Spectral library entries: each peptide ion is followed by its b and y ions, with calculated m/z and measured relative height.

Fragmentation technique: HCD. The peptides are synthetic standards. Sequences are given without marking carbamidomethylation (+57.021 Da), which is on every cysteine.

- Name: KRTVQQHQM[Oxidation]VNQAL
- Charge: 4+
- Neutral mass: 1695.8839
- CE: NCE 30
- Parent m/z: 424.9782
Mass | Rel. Int. % | assignment
----- | ----- | -----
132.102 | 43 | y1
203.139 | 7 | y2
336.190 | 6 | b8+++
385.201 | 25 | b9+++
418.224 | 13 | b10+++
439.751 | 6 | b7++
456.238 | 100 | b11+++
485.319 | 1 | b4
498.925 | 38 | b12+++
503.781 | 8 | b8++
522.604 | 5 | b13+++
577.298 | 26 | b9++
626.833 | 36 | b10++
683.854 | 50 | b11++
741.437 | 1 | b6
747.883 | 21 | b12++
878.495 | 2 | b7
END

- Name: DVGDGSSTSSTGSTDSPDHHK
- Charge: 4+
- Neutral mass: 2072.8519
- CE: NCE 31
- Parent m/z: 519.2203
Mass | Rel. Int. % | assignment
----- | ----- | -----
147.113 | 39 | y1
215.103 | 100 | b2
284.172 | 23 | y2
360.675 | 17 | y6++
421.231 | 15 | y3
468.712 | 26 | y8++
540.739 | 70 | y10++
591.263 | 60 | y11++
633.310 | 31 | y5
634.779 | 44 | y12++
678.295 | 83 | y13++
720.342 | 47 | y6
728.819 | 22 | y14++
772.335 | 26 | y15++
835.369 | 20 | y7
936.417 | 24 | y8
1080.470 | 24 | y10
END

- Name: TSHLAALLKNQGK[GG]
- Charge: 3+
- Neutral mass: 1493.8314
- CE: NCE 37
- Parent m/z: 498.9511
Mass | Rel. Int. % | assignment
----- | ----- | -----
189.087 | 10 | b2
220.119 | 4 | b4++
255.637 | 1 | b5++
261.156 | 51 | y1
291.156 | 2 | b6++
318.177 | 14 | y2
326.146 | 94 | b3
439.230 | 43 | b4
446.236 | 33 | y3
510.267 | 49 | b5
525.309 | 4 | b10++
560.279 | 5 | y4
581.304 | 100 | b6
589.338 | 2 | b11++
617.849 | 4 | b12++
688.374 | 13 | y5
694.388 | 53 | b7
801.458 | 7 | y6
807.472 | 12 | b8
914.542 | 1 | y7
END

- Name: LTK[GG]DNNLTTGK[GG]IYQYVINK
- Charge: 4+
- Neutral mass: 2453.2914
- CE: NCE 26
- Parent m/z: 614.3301
Mass | Rel. Int. % | assignment
----- | ----- | -----
147.113 | 9 | y1
215.139 | 16 | b2
261.156 | 26 | y2
318.689 | 3 | y5++
374.240 | 23 | y3
400.698 | 16 | b6++
457.241 | 13 | b7++
464.250 | 5 | y7++
473.308 | 18 | y4
507.764 | 14 | b8++
514.616 | 3 | y12+++
564.297 | 3 | b13+++
572.304 | 5 | b4
636.372 | 44 | y5
641.861 | 9 | y9++
670.372 | 30 | y10++
686.347 | 5 | b5
707.868 | 5 | b11++
720.896 | 57 | y11++
747.394 | 14 | y17+++
764.430 | 35 | y6
771.420 | 100 | y12++
781.076 | 8 | y18+++
800.390 | 55 | b6
827.962 | 11 | y13++
909.971 | 5 | b14++
913.474 | 7 | b7
927.493 | 35 | y7
991.503 | 3 | b15++
1014.521 | 3 | b8
1040.578 | 18 | y8
1282.715 | 4 | y9
1339.737 | 4 | y10
END

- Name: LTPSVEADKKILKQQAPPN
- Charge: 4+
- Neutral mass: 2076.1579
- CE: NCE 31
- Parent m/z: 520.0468
Mass | Rel. Int. % | assignment
----- | ----- | -----
133.061 | 8 | y1
215.139 | 57 | b2
230.114 | 49 | y2
327.166 | 100 | y3
398.203 | 4 | y4
560.321 | 1 | y15+++
568.843 | 1 | y10++
589.332 | 2 | y16+++
621.683 | 44 | y17+++
632.890 | 7 | y11++
655.365 | 2 | y18+++
725.922 | 5 | y13++
782.416 | 4 | y7
790.444 | 4 | y14++
839.978 | 4 | y15++
840.488 | 5 | b15++
876.007 | 2 | b16++
883.494 | 7 | y16++
895.500 | 2 | y8
1008.584 | 1 | y9
END

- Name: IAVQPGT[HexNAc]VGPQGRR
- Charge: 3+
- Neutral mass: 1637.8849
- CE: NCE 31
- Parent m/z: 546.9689
Mass | Rel. Int. % | assignment
----- | ----- | -----
175.119 | 2 | y1
185.128 | 26 | b2
284.197 | 6 | b3
412.255 | 2 | b4
565.799 | 3 | y9++
614.326 | 100 | y10++
678.355 | 24 | y11++
727.889 | 42 | y12++
763.408 | 28 | y13++
END

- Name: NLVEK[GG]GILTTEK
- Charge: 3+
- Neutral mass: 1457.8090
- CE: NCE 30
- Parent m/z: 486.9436
Mass | Rel. Int. % | assignment
----- | ----- | -----
147.113 | 37 | y1
228.134 | 42 | b2
276.155 | 15 | y2
296.171 | 9 | y5++
327.203 | 17 | b3
377.203 | 26 | y3
378.206 | 6 | b6++
456.245 | 7 | b4
478.251 | 75 | y4
502.293 | 26 | y8++
566.814 | 16 | y9++
591.335 | 100 | y5
592.338 | 16 | b10++
616.348 | 47 | y10++
672.890 | 17 | y11++
704.419 | 13 | y6
755.405 | 5 | b6
761.440 | 62 | y7
868.489 | 5 | b7
1003.578 | 18 | y8
1132.621 | 5 | y9
END

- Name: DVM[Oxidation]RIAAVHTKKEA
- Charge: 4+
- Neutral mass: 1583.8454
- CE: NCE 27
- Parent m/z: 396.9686
Mass | Rel. Int. % | assignment
----- | ----- | -----
215.103 | 10 | b2
259.623 | 5 | b4++
288.671 | 4 | y5++
347.193 | 3 | y3
357.201 | 19 | y6++
406.735 | 5 | y7++
408.579 | 11 | y11+++
442.253 | 24 | y8++
457.591 | 100 | y12+++
475.287 | 5 | y4
477.772 | 29 | y9++
490.613 | 8 | y13+++
499.273 | 2 | b13+++
518.239 | 3 | b4
534.314 | 3 | y10++
576.335 | 15 | y5
713.394 | 8 | y6
END

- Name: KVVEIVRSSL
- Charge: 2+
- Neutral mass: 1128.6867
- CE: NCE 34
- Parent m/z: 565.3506
Mass | Rel. Int. % | assignment
----- | ----- | -----
132.102 | 1 | y1
219.134 | 1 | y2
228.171 | 12 | b2
327.239 | 6 | b3
412.771 | 1 | b7++
456.282 | 3 | b4
462.267 | 6 | y4
499.803 | 3 | b9++
561.336 | 14 | y5
569.366 | 2 | b5
674.420 | 23 | y6
803.462 | 40 | y7
902.531 | 100 | y8
1001.599 | 36 | y9
END

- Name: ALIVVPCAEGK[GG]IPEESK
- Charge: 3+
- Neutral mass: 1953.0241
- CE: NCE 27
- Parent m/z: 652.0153
Mass | Rel. Int. % | assignment
----- | ----- | -----
185.128 | 13 | b2
234.145 | 3 | y2
298.213 | 11 | b3
363.187 | 1 | y3
397.281 | 5 | b4
496.349 | 1 | b5
589.283 | 19 | y5
681.322 | 2 | y11++
702.367 | 4 | y6
729.848 | 100 | y12++
779.383 | 30 | y13++
828.917 | 4 | y14++
885.459 | 4 | y15++
1001.526 | 4 | y8
1130.569 | 3 | y9
1201.606 | 3 | y10
1361.637 | 1 | y11
1458.689 | 5 | y12
END